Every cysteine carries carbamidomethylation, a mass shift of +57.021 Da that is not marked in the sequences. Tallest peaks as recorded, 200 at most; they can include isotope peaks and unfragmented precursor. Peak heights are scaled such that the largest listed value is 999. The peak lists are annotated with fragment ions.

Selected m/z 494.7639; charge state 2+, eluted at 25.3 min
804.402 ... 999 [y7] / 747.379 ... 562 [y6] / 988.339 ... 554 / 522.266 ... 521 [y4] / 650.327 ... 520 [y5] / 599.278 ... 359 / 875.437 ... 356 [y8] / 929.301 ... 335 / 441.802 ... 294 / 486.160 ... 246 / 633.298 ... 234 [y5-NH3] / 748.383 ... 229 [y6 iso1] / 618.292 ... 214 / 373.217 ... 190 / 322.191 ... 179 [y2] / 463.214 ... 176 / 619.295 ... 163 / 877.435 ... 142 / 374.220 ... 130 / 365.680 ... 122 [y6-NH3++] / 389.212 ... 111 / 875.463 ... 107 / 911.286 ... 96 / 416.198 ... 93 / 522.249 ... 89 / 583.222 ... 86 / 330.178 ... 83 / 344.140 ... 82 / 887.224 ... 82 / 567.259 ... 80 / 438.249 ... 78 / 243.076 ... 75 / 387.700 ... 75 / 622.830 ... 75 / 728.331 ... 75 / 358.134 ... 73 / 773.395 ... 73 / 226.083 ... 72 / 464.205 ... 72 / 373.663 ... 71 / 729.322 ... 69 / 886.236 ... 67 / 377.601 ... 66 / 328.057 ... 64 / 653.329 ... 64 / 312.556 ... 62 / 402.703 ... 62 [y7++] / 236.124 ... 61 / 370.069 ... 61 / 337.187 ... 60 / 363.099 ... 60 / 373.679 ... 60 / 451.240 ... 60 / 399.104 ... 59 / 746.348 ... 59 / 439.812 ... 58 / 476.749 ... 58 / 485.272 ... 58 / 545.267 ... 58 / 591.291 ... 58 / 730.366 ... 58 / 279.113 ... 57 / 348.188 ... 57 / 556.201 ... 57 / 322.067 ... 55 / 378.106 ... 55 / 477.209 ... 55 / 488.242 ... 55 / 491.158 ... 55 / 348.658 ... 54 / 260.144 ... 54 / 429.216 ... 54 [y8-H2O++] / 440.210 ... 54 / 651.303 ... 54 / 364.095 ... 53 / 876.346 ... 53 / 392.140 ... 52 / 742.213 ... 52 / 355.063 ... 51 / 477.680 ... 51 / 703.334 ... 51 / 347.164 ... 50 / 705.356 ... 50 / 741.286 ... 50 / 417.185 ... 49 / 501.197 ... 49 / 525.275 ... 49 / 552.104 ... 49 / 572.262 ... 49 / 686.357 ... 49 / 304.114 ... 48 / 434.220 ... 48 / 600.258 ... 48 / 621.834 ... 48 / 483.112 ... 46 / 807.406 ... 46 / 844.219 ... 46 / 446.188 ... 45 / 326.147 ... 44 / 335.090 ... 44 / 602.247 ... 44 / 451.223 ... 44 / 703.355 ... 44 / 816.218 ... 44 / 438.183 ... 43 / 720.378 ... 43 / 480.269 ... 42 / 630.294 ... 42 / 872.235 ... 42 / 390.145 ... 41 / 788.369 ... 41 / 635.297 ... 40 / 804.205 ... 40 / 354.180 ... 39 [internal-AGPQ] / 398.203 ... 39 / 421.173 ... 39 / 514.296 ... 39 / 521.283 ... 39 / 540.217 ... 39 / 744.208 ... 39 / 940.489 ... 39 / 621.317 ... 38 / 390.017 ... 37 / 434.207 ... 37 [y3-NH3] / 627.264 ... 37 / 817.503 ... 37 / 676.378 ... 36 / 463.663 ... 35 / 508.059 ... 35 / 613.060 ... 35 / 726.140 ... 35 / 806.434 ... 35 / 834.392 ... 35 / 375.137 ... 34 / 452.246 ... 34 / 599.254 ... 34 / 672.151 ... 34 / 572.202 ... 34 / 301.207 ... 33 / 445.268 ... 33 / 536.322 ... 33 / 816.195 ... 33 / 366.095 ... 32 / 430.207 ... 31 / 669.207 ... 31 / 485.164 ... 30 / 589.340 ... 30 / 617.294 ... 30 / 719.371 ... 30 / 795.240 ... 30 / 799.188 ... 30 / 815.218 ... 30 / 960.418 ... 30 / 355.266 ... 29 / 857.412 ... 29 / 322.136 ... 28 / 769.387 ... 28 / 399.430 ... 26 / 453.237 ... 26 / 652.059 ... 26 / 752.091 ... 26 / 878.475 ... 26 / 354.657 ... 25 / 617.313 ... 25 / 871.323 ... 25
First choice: IAGPQAEFR
Est. probability: 0.99
Chemical formula: C44H69N13O13
Explained intensity: 29%
Species: Caulobacter vibrioides
Observed mass: 987.513 Da
Peptide ends: one end was not made by the enzyme

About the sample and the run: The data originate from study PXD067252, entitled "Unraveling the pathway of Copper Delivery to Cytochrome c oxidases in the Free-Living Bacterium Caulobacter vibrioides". Origin (species): Caulobacter vibrioides NA1000. The sample: strain: NA1000; material: whole cells. Protein cleavage by trypsin. Data were collected on timsTOF Pro.